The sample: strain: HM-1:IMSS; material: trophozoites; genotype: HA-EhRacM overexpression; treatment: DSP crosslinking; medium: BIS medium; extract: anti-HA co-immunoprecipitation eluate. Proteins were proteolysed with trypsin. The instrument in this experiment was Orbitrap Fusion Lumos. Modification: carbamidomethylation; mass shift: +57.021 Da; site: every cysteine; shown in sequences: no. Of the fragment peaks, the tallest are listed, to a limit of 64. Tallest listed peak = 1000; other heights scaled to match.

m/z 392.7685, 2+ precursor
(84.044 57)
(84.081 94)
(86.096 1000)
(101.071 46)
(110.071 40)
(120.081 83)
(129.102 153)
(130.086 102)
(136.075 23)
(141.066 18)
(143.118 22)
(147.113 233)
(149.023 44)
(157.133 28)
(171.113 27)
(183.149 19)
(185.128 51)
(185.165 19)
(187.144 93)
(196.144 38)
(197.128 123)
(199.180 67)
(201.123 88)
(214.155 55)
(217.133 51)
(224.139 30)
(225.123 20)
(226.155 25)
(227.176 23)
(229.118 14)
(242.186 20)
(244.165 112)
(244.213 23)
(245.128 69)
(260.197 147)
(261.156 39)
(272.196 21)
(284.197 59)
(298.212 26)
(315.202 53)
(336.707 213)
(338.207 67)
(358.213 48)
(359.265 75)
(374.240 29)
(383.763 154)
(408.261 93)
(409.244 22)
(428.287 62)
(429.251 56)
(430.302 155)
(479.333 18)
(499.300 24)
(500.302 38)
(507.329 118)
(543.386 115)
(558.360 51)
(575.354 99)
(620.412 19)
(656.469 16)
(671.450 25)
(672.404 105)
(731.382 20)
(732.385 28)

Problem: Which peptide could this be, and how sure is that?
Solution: QLLAVIK
Estimated probability: 99%
Close rivals: none close

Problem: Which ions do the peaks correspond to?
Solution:
- 84.044: immonium Q-17
- 84.081: immonium K-17
- 86.096: immonium L/I
- 101.071: a1
- 129.102: y1-18
- 130.086: y1-17
- 143.118: internal-AV-28
- 147.113: y1
- 157.133: internal-LA-28
- 171.113: internal-AV
- 185.128: internal-LA
- 199.180: internal-LL-28
- 214.155: a2
- 224.139: b2-18
- 225.123: b2-17
- 227.176: internal-LL
- 242.186: y2-18
- 260.197: y2
- 272.196: y5^2+
- 284.197: internal-LAV
- 298.212: internal-LLA
- 338.207: b3-17
- 359.265: y3
- 383.763: parent-18^2+
- 408.261: b4-18
- 409.244: b4-17
- 430.302: y4
- 507.329: b5-18
- 543.386: y5
- 620.412: b6-18
- 656.469: y6

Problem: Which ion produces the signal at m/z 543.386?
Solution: m/z 543.386 is assigned as y5, that is, the last 5 residues (LAVIK), charge 1+.

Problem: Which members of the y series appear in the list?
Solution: y1, y2, y3, y4, y5 and y6.

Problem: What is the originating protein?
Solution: Filopodin, putative (EHI_167130, C4LYB3), residues 262 to 268.